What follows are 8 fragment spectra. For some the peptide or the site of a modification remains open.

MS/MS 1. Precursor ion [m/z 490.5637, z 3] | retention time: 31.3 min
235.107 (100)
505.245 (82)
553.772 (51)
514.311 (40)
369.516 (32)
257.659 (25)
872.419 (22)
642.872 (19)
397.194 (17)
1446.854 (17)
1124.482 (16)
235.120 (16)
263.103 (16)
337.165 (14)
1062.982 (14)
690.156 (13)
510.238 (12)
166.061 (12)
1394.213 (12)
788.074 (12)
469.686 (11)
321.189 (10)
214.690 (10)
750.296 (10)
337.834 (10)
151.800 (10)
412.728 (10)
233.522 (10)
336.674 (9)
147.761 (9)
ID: DFTPHDNEPGKGR
How sure: strong, 90%
Bonds covered: 5 of 12
Neutral mass: 1468.669 Da
Order not fixed by the main ion series: D1-F2, D6-E8, P9-R13
Matched peaks:
235.107 (100) (a2)
505.245 (82) (y9^2)
553.772 (51) (y10^2)
514.311 (40) (y5)
369.516 (32) (y10^3)
257.659 (25) (y5^2)
872.419 (22) (y8)
642.872 (19) (?)
397.194 (17) (?)
1446.854 (17) (?)
1124.482 (16) (?)
235.120 (16) (int PH)
263.103 (16) (b2)
337.165 (14) (?)
1062.982 (14) (?)
690.156 (13) (?)
510.238 (12) (?)
166.061 (12) (?)
1394.213 (12) (?)
788.074 (12) (?)
469.686 (11) (b8-H2O^2)
321.189 (10) (?)
214.690 (10) (?)
750.296 (10) (?)
337.834 (10) (?)
151.800 (10) (?)
412.728 (10) (?)
233.522 (10) (?)
336.674 (9) (?)
147.761 (9) (?)

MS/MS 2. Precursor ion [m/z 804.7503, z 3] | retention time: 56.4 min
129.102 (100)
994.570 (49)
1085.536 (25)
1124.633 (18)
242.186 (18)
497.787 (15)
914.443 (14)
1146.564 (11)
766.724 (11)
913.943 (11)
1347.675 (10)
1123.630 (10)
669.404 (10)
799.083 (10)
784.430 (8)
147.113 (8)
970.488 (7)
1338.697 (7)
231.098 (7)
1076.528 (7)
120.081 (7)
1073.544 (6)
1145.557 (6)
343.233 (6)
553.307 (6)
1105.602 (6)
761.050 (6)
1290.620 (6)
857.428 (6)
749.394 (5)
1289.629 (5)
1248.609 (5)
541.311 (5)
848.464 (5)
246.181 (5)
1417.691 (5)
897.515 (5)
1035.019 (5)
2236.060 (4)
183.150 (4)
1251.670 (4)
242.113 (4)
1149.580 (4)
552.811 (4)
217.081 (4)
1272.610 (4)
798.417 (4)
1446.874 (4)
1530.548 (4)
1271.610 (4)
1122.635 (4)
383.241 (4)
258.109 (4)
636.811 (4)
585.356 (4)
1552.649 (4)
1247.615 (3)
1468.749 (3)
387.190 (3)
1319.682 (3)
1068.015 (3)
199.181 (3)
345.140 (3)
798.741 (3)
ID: IKTELNSSAESEQPLDKTGHVK selected as M+1
How sure: very strong, 99%
Bonds covered: 16 of 21
Neutral mass: 2411.229 Da (M+1 peak)
Order not fixed by the main ion series: N6-E10, T18-G19
Matched peaks:
129.102 (100) (y1-H2O)
994.570 (49) (y9)
1085.536 (25) (y20^2)
1124.633 (18) (?)
242.186 (18) (b2)
497.787 (15) (y9^2)
914.443 (14) (y17^2 M+1)
1146.564 (11) (?)
766.724 (11) (y21^3)
913.943 (11) (y17^2)
1347.675 (10) (?)
1123.630 (10) (y10 M+1)
669.404 (10) (y6)
799.083 (10) (?)
784.430 (8) (y7)
147.113 (8) (y1)
970.488 (7) (y18^2)
1338.697 (7) (y12)
231.098 (7) (int TE)
1076.528 (7) (y20-H2O^2)
120.081 (7) (?)
1073.544 (6) (b10)
1145.557 (6) (?)
343.233 (6) (b3)
553.307 (6) (y10-NH3^2)
1105.602 (6) (y10-NH3)
761.050 (6) (?)
1290.620 (6) (?)
857.428 (6) (?)
749.394 (5) (?)
1289.629 (5) (b12)
1248.609 (5) (?)
541.311 (5) (y5)
848.464 (5) (?)
246.181 (5) (y2)
1417.691 (5) (b13)
897.515 (5) (y8)
1035.019 (5) (y19^2)
2236.060 (4) (?)
183.150 (4) (?)
1251.670 (4) (y11)
242.113 (4) (?)
1149.580 (4) (y21^2)
552.811 (4) (y10-H2O^2)
217.081 (4) (int ES)
1272.610 (4) (b12-NH3)
798.417 (4) (precursor-H2O^3)
1446.874 (4) (?)
1530.548 (4) (?)
1271.610 (4) (b12-H2O)
1122.635 (4) (y10)
383.241 (4) (y3)
258.109 (4) (int EQ)
636.811 (4) (b12-NH3^2)
585.356 (4) (b5)
1552.649 (4) (?)
1247.615 (3) (?)
1468.749 (3) (?)
387.190 (3) (?)
1319.682 (3) (?)
1068.015 (3) (?)
199.181 (3) (?)
345.140 (3) (int SEQ)
798.741 (3) (precursor-NH3^3)

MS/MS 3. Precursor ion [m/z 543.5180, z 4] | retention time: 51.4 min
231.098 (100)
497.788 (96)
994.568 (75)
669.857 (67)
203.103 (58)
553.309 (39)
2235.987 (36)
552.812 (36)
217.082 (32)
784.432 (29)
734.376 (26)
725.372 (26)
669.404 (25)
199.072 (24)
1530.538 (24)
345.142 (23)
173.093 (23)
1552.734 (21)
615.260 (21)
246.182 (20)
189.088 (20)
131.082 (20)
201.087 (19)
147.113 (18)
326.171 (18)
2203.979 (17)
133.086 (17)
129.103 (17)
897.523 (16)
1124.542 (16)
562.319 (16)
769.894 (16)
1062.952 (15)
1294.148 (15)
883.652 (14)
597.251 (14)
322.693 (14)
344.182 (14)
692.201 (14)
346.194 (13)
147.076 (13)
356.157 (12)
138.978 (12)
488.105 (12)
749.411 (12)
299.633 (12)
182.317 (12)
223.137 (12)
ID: TELN(deam)SSAESEQPLDKTGHVK
How sure: moderate, 75%
Runners-up: TELNSSAESEQPLDKTGHVK selected as M+1 [very weak, 15%]
Either deamidation, or the instrument picked a heavier isotope.
Neutral mass: 2170.043 Da
Matched peaks (first sequence):
231.098 (100) (b2)
497.788 (96) (y9^2)
994.568 (75) (y9)
669.857 (67) (y12^2)
203.103 (58) (a2)
553.309 (39) (y10-NH3^2)
2235.987 (36) (?)
552.812 (36) (y10-H2O^2)
217.082 (32) (int ES)
784.432 (29) (y7)
734.376 (26) (y13^2)
725.372 (26) (y13-H2O^2)
669.404 (25) (y6)
199.072 (24) (int ES-H2O)
1530.538 (24) (?)
345.142 (23) (int SEQ)
173.093 (23) (int AE-CO)
1552.734 (21) (?)
615.260 (21) (b6-H2O)
246.182 (20) (y2)
189.088 (20) (int ES-CO)
131.082 (20) (?)
201.087 (19) (int AE)
147.113 (18) (y1)
326.171 (18) (b3-H2O)
2203.979 (17) (?)
133.086 (17) (?)
129.103 (17) (y1-H2O)
897.523 (16) (y8)
1124.542 (16) (?)
562.319 (16) (?)
769.894 (16) (y14^2)
1062.952 (15) (?)
1294.148 (15) (?)
883.652 (14) (?)
597.251 (14) (?)
322.693 (14) (?)
344.182 (14) (b3)
692.201 (14) (?)
346.194 (13) (?)
147.076 (13) (?)
356.157 (12) (?)
138.978 (12) (?)
488.105 (12) (?)
749.411 (12) (?)
299.633 (12) (?)
182.317 (12) (?)
223.137 (12) (?)

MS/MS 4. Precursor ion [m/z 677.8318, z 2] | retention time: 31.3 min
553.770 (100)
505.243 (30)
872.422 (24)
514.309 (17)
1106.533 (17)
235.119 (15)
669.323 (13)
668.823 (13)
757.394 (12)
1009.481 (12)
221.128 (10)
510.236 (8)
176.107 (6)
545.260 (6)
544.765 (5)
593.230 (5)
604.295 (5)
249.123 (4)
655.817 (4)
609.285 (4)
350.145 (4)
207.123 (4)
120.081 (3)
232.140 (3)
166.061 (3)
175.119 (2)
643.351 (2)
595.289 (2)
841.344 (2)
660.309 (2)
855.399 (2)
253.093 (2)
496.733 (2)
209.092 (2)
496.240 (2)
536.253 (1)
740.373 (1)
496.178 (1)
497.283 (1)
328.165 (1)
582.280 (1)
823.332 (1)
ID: FTPHDNEPGKGR
How sure: very strong, 99%
Bonds covered: 9 of 11
Neutral mass: 1353.649 Da
Order not fixed by the main ion series: P8-K10
Matched peaks:
553.770 (100) (y10^2)
505.243 (30) (y9^2)
872.422 (24) (y8)
514.309 (17) (y5)
1106.533 (17) (y10)
235.119 (15) (int PH)
669.323 (13) (precursor-H2O^2 M+1)
668.823 (13) (precursor-H2O^2)
757.394 (12) (y7)
1009.481 (12) (y9)
221.128 (10) (a2)
510.236 (8) (?)
176.107 (6) (?)
545.260 (6) (y10-NH3^2)
544.765 (5) (y10-H2O^2)
593.230 (5) (int PHDNE)
604.295 (5) (y11^2)
249.123 (4) (b2)
655.817 (4) (?)
609.285 (4) (?)
350.145 (4) (int PHD)
207.123 (4) (int PH-CO)
120.081 (3) (imm. F)
232.140 (3) (y2)
166.061 (3) (?)
175.119 (2) (y1)
643.351 (2) (y6)
595.289 (2) (y11-H2O^2)
841.344 (2) (b7)
660.309 (2) (?)
855.399 (2) (y8-NH3)
253.093 (2) (int HD)
496.733 (2) (y9-NH3^2)
209.092 (2) (?)
496.240 (2) (y9-H2O^2)
536.253 (1) (?)
740.373 (1) (y7-NH3)
496.178 (1) (int HDNE)
497.283 (1) (y5-NH3)
328.165 (1) (b3-H2O)
582.280 (1) (?)
823.332 (1) (b7-H2O)

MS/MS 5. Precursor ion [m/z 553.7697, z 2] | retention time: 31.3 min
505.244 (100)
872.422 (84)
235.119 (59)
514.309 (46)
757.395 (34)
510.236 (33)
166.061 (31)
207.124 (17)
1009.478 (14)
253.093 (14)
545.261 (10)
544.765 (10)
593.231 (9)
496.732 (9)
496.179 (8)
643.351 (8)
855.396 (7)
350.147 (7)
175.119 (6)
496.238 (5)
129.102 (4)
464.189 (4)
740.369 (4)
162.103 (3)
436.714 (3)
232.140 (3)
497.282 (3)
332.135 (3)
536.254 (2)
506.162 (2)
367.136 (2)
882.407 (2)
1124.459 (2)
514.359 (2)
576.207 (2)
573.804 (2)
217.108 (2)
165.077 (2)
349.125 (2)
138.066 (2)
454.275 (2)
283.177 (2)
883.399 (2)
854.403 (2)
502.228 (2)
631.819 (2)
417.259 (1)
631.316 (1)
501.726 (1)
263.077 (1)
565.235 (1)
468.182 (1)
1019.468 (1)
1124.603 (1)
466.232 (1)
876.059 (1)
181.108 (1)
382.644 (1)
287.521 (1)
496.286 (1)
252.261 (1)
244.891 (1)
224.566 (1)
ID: PHDNEPGKGR
How sure: very strong, 99%
Bonds covered: 8 of 9
Neutral mass: 1105.525 Da
Order not fixed by the main ion series: G7-K8
Matched peaks:
505.244 (100) (y9^2)
872.422 (84) (y8)
235.119 (59) (b2)
514.309 (46) (y5)
757.395 (34) (y7)
510.236 (33) (?)
166.061 (31) (?)
207.124 (17) (a2)
1009.478 (14) (y9)
253.093 (14) (int HD)
545.261 (10) (precursor-NH3^2)
544.765 (10) (precursor-H2O^2)
593.231 (9) (b5)
496.732 (9) (y9-NH3^2)
496.179 (8) (int HDNE)
643.351 (8) (y6)
855.396 (7) (y8-NH3)
350.147 (7) (b3)
175.119 (6) (y1)
496.238 (5) (y9-H2O^2)
129.102 (4) (?)
464.189 (4) (b4)
740.369 (4) (y7-NH3)
162.103 (3) (?)
436.714 (3) (y8^2)
232.140 (3) (y2)
497.282 (3) (y5-NH3)
332.135 (3) (b3-H2O)
536.254 (2) (?)
506.162 (2) (?)
367.136 (2) (int HDN)
882.407 (2) (?)
1124.459 (2) (?)
514.359 (2) (?)
576.207 (2) (b5-NH3)
573.804 (2) (?)
217.108 (2) (b2-H2O)
165.077 (2) (?)
349.125 (2) (?)
138.066 (2) (?)
454.275 (2) (?)
283.177 (2) (int PGK)
883.399 (2) (?)
854.403 (2) (y8-H2O)
502.228 (2) (?)
631.819 (2) (?)
417.259 (1) (y4)
631.316 (1) (?)
501.726 (1) (?)
263.077 (1) (?)
565.235 (1) (a5)
468.182 (1) (?)
1019.468 (1) (?)
1124.603 (1) (?)
466.232 (1) (?)
876.059 (1) (?)
181.108 (1) (?)
382.644 (1) (?)
287.521 (1) (?)
496.286 (1) (?)
252.261 (1) (?)
244.891 (1) (?)
224.566 (1) (?)

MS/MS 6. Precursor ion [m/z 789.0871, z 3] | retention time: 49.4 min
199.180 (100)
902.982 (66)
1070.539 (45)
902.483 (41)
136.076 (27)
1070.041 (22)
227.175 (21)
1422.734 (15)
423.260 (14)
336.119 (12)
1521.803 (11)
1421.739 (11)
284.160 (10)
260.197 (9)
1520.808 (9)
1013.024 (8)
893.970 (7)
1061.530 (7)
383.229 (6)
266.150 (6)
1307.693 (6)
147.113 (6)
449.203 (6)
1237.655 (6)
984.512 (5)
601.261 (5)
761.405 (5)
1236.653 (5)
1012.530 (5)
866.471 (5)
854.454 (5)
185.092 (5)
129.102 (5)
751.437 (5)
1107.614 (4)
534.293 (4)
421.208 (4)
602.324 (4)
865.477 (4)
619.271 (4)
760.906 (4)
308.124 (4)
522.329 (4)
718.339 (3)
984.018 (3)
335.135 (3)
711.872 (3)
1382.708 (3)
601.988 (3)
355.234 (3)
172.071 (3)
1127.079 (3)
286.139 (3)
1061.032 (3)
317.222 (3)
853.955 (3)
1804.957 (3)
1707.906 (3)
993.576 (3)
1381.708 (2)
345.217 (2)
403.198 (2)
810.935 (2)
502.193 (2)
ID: LINGYPSVVN(deam)AENKNTQVYLK
How sure: moderate, 80%
Runners-up: LIN(deam)GYPSVVNAENKNTQVYLK [very weak, 10%]
Too few site-determining ions to place the modification firmly.
Neutral mass: 2364.239 Da
Matched peaks (first sequence):
199.180 (100) (a2)
902.982 (66) (y16^2)
1070.539 (45) (y19^2 M+1)
902.483 (41) (?)
136.076 (27) (imm. Y)
1070.041 (22) (y19^2)
227.175 (21) (b2)
1422.734 (15) (y12)
423.260 (14) (y3)
336.119 (12) (?)
1521.803 (11) (y13)
1421.739 (11) (?)
284.160 (10) (int PSV)
260.197 (9) (y2)
1520.808 (9) (?)
1013.024 (8) (y18^2)
893.970 (7) (y16-H2O^2)
1061.530 (7) (y19-NH3^2)
383.229 (6) (int PSVV)
266.150 (6) (int PSV-H2O)
1307.693 (6) (y11)
147.113 (6) (y1)
449.203 (6) (?)
1237.655 (6) (y10 M+1)
984.512 (5) (y17^2)
601.261 (5) (?)
761.405 (5) (y13^2)
1236.653 (5) (y10)
1012.530 (5) (?)
866.471 (5) (?)
854.454 (5) (y15^2)
185.092 (5) (int PS)
129.102 (5) (y1-H2O)
751.437 (5) (y6)
1107.614 (4) (y9)
534.293 (4) (?)
421.208 (4) (?)
602.324 (4) (?)
865.477 (4) (y7)
619.271 (4) (?)
760.906 (4) (?)
308.124 (4) (?)
522.329 (4) (y4)
718.339 (3) (?)
984.018 (3) (?)
335.135 (3) (int NGY)
711.872 (3) (y12^2)
1382.708 (3) (?)
601.988 (3) (?)
355.234 (3) (?)
172.071 (3) (int NG)
1127.079 (3) (?)
286.139 (3) (int VN(deam)A)
1061.032 (3) (y19-H2O^2)
317.222 (3) (?)
853.955 (3) (?)
1804.957 (3) (y16)
1707.906 (3) (y15)
993.576 (3) (y8)
1381.708 (2) (?)
345.217 (2) (?)
403.198 (2) (?)
810.935 (2) (y14^2)
502.193 (2) (?)

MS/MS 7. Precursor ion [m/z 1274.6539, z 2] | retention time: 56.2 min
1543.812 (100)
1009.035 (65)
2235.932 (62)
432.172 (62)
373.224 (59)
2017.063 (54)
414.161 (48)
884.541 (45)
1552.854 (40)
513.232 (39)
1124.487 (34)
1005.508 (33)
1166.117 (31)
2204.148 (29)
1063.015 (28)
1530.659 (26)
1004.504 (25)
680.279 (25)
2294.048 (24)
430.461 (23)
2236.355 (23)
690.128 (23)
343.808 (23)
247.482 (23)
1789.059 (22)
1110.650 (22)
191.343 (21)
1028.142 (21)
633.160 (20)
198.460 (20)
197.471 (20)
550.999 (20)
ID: TDNTVPFKTPSNEMTPVTIDLVK selected as M+1
How sure: weak, 60%
Neutral mass: 2547.293 Da (M+1 peak)
Matched peaks:
1543.812 (100) (y14)
1009.035 (65) (y18^2)
2235.932 (62) (?)
432.172 (62) (b4)
373.224 (59) (int PFK)
2017.063 (54) (y18)
414.161 (48) (b4-H2O)
884.541 (45) (y8)
1552.854 (40) (?)
513.232 (39) (b5-H2O)
1124.487 (34) (?)
1005.508 (33) (b9 M+1)
1166.117 (31) (y21^2)
2204.148 (29) (?)
1063.015 (28) (?)
1530.659 (26) (?)
1004.504 (25) (b9)
680.279 (25) (?)
2294.048 (24) (?)
430.461 (23) (?)
2236.355 (23) (?)
690.128 (23) (?)
343.808 (23) (?)
247.482 (23) (?)
1789.059 (22) (?)
1110.650 (22) (?)
191.343 (21) (?)
1028.142 (21) (?)
633.160 (20) (?)
198.460 (20) (?)
197.471 (20) (?)
550.999 (20) (?)

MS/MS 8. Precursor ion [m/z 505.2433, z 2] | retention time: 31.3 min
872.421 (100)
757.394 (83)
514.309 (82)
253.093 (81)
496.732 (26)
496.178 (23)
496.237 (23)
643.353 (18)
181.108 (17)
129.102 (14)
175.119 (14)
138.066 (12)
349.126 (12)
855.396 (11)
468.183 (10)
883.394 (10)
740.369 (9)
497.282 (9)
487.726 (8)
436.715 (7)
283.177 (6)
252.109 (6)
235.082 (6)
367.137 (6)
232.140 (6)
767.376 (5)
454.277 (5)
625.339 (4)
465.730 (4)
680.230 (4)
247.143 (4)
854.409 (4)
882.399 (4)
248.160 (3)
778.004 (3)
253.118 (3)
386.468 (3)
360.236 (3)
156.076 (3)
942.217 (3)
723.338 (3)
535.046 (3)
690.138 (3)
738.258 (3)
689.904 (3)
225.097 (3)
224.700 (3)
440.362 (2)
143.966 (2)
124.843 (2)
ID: HDNEPGKGR
How sure: very strong, 99%
Bonds covered: 7 of 8
Neutral mass: 1008.472 Da
Order not fixed by the main ion series: P5-G6
Matched peaks:
872.421 (100) (y8)
757.394 (83) (y7)
514.309 (82) (y5)
253.093 (81) (b2)
496.732 (26) (precursor-NH3^2)
496.178 (23) (b4)
496.237 (23) (precursor-H2O^2)
643.353 (18) (y6)
181.108 (17) (?)
129.102 (14) (?)
175.119 (14) (y1)
138.066 (12) (?)
349.126 (12) (b3-H2O)
855.396 (11) (y8-NH3)
468.183 (10) (a4)
883.394 (10) (?)
740.369 (9) (y7-NH3)
497.282 (9) (y5-NH3)
487.726 (8) (?)
436.715 (7) (y8^2)
283.177 (6) (int PGK)
252.109 (6) (?)
235.082 (6) (b2-H2O)
367.137 (6) (b3)
232.140 (6) (y2)
767.376 (5) (?)
454.277 (5) (?)
625.339 (4) (y6-H2O)
465.730 (4) (?)
680.230 (4) (?)
247.143 (4) (?)
854.409 (4) (y8-H2O)
882.399 (4) (?)
248.160 (3) (?)
778.004 (3) (?)
253.118 (3) (?)
386.468 (3) (?)
360.236 (3) (y3)
156.076 (3) (?)
942.217 (3) (?)
723.338 (3) (?)
535.046 (3) (?)
690.138 (3) (?)
738.258 (3) (?)
689.904 (3) (?)
225.097 (3) (a2)
224.700 (3) (?)
440.362 (2) (?)
143.966 (2) (?)
124.843 (2) (?)

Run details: organism=Homo sapiens. Recorded for this sample: strain: HEK293T; material: cells; extract: in-gel tryptic digest of gel slices. The digesting enzyme was trypsin. Fragmentation: HCD; instrument: Orbitrap Fusion.